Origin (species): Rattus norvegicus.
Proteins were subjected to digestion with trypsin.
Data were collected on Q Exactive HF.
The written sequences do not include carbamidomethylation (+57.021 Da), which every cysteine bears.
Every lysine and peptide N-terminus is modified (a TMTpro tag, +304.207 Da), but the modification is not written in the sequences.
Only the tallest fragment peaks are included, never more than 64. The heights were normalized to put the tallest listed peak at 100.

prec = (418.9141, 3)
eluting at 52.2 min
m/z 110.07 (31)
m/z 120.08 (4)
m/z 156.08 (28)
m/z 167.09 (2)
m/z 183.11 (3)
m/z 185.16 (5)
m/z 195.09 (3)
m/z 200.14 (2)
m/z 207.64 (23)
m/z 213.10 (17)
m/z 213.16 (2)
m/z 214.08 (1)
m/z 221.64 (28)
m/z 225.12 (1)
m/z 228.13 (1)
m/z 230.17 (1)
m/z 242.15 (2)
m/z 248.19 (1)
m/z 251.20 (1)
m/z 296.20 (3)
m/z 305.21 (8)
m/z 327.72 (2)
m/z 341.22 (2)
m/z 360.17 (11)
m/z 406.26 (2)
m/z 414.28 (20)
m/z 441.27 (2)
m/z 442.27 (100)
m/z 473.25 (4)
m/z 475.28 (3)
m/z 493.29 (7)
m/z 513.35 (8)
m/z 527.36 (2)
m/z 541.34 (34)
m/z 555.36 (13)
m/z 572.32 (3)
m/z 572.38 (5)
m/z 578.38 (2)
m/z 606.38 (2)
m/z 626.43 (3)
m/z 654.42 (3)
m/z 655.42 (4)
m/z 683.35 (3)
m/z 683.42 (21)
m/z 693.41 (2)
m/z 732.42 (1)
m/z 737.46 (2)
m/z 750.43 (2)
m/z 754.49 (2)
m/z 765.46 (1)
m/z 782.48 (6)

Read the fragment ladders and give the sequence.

The uncharged mass of the precursor at m/z 418.9141 (3+) is 1253.720 Da.

y ions, from the C-terminus, starting at water plus a proton (19.018):
y1 156.08: +137.06 = H
y2 213.10: +57.02 = G
y3 360.17: +147.07 = F
y4 473.25: +113.08 = L/I
y5 572.32: +99.07 = V
The whole peptide (MH+) lies 682.41 above the last y ion, matching residues not identified by this step

The b ladder begins at 1.007 (a proton) and is read from the N-terminus:
b1 442.27: +441.26 = H with the terminal +304.21
b2 555.36: +113.09 = L/I
b3 683.42: +128.06 = Q
b4 782.48: +99.06 = V

The peptide comes out as HLQVIFGH, calculated mass 1253.721 Da. Caveat: nothing in these steps tells L from I.

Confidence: 0.99
Interpreted peaks: b_1 at 442.27, imm. H at 110.07, b_1++ at 221.64, y_1 at 156.08, b_3 at 683.42, a_1 at 414.28, y_2 at 213.10, b_2 at 555.36, y_3 at 360.17, tag ion at 305.21, b_4 at 782.48, internal VI-CO at 185.16, a_3 at 655.42, y_4 at 473.25, imm. F at 120.08, y_2-H2O at 195.09, y_6-NH3 at 683.35, y_5 at 572.32, internal LQ at 242.15, a_4 at 754.49, internal VI at 213.16, a_2 at 527.36, internal QV-CO at 200.14, internal LQV at 341.22, b_4-NH3 at 765.46, internal QV at 228.13